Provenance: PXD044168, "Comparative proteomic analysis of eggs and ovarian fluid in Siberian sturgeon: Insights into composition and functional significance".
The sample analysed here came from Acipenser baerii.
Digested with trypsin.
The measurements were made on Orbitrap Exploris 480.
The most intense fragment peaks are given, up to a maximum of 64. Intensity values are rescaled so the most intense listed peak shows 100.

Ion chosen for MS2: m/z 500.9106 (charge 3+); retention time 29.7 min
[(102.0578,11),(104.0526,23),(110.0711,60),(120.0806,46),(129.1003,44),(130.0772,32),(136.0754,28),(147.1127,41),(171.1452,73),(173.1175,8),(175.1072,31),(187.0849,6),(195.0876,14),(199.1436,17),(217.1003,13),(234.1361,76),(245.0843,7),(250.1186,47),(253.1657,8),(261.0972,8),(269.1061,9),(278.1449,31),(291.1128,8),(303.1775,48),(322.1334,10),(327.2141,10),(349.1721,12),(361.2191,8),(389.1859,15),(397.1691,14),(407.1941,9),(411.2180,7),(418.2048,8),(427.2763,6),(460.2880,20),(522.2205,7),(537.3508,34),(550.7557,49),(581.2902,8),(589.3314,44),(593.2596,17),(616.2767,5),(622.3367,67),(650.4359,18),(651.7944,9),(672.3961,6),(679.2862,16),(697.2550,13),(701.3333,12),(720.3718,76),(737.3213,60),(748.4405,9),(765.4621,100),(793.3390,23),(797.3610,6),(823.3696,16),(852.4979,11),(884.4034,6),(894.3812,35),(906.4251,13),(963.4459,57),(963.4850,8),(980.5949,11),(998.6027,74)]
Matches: {"VVAMHGLAEADEMK": "firm, 99%"}
Modifications: none | Elemental formula: C63H105N17O21S2 | Monoisotopic mass: 1499.7112 Da | Error: -0.8 ppm | Bond coverage: 11 of 13 | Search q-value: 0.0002 | Protein match: Vitellogenin (EOD39_13742, A0A662YPA3) | Observed mass: 1499.710 Da | Residues the ladder does not order: A8-E9, E12-M13
Marked peaks: 147.1127 [y1] | 407.1941 [y3] | 522.2205 [y4] | 593.2596 [y5] | 793.3390 [y7] | 397.1691 [y7^2] | 906.4251 [y8] | 963.4459 [y9] | 550.7557 [y10^2] | 616.2767 [y11^2] | 651.7944 [y12^2] | 701.3333 [y13^2] | 199.1436 [b2] | 389.1859 [y3-H2O] | 104.0526 [immonium M] | 110.0711 [immonium H]